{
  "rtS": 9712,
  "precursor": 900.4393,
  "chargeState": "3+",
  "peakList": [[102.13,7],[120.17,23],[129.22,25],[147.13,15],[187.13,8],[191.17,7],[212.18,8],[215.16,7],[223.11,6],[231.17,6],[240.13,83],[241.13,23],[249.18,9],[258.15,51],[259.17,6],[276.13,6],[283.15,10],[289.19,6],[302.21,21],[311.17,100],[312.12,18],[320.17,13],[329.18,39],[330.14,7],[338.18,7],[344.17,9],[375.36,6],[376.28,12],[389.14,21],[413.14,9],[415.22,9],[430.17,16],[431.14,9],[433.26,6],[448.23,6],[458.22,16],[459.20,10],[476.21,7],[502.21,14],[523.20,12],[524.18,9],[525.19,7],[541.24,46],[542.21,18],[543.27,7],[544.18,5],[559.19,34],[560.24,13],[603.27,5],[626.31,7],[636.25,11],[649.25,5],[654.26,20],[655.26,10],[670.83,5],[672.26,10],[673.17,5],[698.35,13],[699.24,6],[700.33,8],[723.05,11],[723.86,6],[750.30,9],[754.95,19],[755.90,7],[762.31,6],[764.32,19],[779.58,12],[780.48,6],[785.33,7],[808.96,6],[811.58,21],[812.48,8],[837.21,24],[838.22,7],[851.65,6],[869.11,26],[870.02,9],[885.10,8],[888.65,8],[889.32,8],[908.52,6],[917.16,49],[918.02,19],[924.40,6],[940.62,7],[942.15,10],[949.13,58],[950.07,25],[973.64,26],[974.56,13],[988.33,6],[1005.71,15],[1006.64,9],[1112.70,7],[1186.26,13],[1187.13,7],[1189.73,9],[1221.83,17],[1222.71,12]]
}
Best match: EQAFTILC[Carbamidomethyl]DILM[Oxidation]IFSHQIM[Oxidation]SGGR
Conf.: high
Modified residues: carbamidomethylation on C8, oxidation on M12 and oxidation on M19; Precursor mass error: +1.6 ppm; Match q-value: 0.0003; Protein: Cohesin subunit SA-2 (Stag2, O35638); Organism: Mus musculus; Order taken from the database: E1-Q2, T5-I6, M12-H16, G21-R23
Peak assignments: 311.17 is b3-H2O, 240.13 is b2-H2O, 949.13 is y16^2, 258.15 is b2, 541.24 is y14^3, 329.18 is b3, 559.19 is b5-H2O, 869.11 is y15^2, 120.17 is F immonium, 811.58 is y14^2, 764.32 is y7, 754.95 is y13^2, 1221.83 is y21^2, 458.22 is b4-H2O, 1005.71 is y17^2, 698.35 is y12^2, 560.24 is b5-H2O+i, 1186.26 is y20^2, 376.28 is y4, 523.20 is y5, 636.25 is y6, 672.26 is b6-H2O, 1112.70 is y19^2, 102.13 is a1, 215.16 is y2-NH3, 476.21 is b4, 289.19 is y3, 673.17 is b6-H2O+i

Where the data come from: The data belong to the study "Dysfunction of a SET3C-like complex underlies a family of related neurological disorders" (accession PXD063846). Taxon: Mus musculus. The sample: material: cells; treatment: bait: wild-type EGFP-ANKRD11. Protease for the digest: trypsin. Fragmentation type: HCD. The fragment scans are low resolution (about ±0.5 m/z).